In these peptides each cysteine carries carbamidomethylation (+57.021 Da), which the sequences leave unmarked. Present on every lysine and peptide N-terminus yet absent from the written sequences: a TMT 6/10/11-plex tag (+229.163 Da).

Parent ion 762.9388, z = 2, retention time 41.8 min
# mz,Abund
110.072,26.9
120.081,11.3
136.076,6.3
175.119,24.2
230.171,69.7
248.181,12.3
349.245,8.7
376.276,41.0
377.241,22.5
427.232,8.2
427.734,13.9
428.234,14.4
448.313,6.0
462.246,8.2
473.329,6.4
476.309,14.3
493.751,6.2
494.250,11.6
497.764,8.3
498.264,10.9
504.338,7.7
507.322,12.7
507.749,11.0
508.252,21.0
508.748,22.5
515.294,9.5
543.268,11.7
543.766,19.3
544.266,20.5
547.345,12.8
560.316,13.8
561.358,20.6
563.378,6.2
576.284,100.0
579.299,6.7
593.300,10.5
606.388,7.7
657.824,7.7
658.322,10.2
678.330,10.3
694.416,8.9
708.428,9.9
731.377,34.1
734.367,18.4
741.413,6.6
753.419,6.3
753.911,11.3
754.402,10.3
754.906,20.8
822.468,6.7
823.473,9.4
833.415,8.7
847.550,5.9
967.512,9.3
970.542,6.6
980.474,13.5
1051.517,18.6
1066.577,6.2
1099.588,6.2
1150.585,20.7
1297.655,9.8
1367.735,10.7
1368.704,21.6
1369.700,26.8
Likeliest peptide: GFEDSSALLK
Probability correct: 0.60
Alternative assignments: none
Neutral mass: 1523.863 Da
Assigned peaks:
376.276 y1 +K
847.550 y6
678.330 b4
120.081 F immonium
230.171 whole tag
Another precursor seems to contribute: FVAFSGEGQSLR/2 at m/z 763.91, with y1 175.119, b2 476.309, b3 547.345, y5 560.316, b4 694.416, y8 833.415, b7 967.512, y9 980.474, y10 1051.517, y11 1150.585

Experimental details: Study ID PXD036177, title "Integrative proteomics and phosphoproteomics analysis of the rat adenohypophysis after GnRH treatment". The sample originates from Rattus norvegicus. Sample details: material: adenohypophysis; multiplexed conditions: negative control and GnRH (gonadorelin) treated. Cleavage enzyme: trypsin. MS instrument: Q Exactive HF | fragmentation: HCD.